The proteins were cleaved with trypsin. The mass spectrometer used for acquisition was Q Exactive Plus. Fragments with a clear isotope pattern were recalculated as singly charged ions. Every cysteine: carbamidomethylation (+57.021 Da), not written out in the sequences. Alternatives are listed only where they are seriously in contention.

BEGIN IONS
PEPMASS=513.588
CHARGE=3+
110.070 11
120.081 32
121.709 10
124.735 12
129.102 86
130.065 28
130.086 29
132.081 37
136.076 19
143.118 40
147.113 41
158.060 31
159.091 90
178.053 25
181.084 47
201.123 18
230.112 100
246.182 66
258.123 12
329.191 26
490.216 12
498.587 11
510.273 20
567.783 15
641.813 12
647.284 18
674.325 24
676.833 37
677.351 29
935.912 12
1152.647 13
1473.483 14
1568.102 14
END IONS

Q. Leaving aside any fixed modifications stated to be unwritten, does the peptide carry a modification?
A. No reportable modification.

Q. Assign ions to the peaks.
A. 120.08: immonium F, 129.10: y1-H2O, 130.09: y1-NH3, 147.11: y1, 159.09: immonium W, 246.18: y2, 258.12: b2, 510.27: y9²⁺, 567.78: y10²⁺, 647.28: b11²⁺, 676.83: y12²⁺

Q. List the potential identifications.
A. WAFDKETDKGDVK
Confidence in the match: 0.99
Other candidates: -

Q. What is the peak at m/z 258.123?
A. m/z: 258.123 | Ion: b2 | Description: the first 2 residues (WA), charge 1+

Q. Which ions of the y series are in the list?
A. y1, y2, y9, y10 and y12.

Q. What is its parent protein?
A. Periplasmic chaperone PpiD (SAMN05444388_101527, A0A1M6QR55), residues 523 to 535.